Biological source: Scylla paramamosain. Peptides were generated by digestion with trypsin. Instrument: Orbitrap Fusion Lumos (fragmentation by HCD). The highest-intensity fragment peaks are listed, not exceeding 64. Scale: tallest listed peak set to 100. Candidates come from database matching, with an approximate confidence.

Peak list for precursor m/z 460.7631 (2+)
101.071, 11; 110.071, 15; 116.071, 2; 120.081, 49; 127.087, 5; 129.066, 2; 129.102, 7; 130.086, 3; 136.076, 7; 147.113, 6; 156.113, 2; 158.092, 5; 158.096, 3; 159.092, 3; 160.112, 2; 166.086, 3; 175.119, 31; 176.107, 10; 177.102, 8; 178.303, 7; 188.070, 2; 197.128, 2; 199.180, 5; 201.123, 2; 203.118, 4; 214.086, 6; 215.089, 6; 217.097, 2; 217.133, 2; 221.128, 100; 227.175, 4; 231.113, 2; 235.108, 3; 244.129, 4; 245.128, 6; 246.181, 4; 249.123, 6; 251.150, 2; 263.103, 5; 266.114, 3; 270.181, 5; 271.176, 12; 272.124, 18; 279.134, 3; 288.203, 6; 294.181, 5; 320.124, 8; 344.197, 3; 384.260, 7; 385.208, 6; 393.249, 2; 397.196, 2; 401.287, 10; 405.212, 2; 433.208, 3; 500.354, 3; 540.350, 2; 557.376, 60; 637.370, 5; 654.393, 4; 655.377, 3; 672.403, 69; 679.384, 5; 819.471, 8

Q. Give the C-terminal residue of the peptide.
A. R = arginine.

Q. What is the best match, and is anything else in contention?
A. TFDGVLLR (0.99)

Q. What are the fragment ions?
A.
120.081 → F immonium
158.092 → y_1-NH3
175.119 → y_1
199.180 → int(LL-CO)
221.128 → a_2
227.175 → int(LL)
231.113 → b_2-H2O
235.108 → int(FD-CO)
249.123 → b_2
263.103 → int(FD)
270.181 → int(GVL)
271.176 → y_2-NH3
272.124 → int(DGV)
288.203 → y_2
320.124 → int(FDG)
384.260 → y_3-NH3
385.208 → int(DGVL)
401.287 → y_3
500.354 → y_4
540.350 → y_5-NH3
557.376 → y_5
654.393 → y_6-H2O
655.377 → y_6-NH3
672.403 → y_6
819.471 → y_7